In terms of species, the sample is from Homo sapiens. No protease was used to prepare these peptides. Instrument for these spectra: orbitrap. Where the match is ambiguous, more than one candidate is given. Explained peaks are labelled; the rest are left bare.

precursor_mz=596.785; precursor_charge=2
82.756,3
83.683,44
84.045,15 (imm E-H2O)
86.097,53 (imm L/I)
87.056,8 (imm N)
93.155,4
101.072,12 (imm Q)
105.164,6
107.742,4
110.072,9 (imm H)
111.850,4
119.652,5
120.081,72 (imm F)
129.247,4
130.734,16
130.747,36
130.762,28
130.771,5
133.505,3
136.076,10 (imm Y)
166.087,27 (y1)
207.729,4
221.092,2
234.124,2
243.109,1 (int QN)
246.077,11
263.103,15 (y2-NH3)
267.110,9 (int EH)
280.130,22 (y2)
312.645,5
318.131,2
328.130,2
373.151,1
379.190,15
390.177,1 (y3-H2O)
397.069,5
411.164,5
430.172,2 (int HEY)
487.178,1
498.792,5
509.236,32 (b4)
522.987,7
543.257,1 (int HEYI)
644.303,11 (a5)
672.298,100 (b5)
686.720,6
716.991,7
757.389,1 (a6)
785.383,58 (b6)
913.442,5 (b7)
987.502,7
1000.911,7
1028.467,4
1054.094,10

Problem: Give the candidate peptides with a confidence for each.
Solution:
1. LEHEYIQNF, probability 99%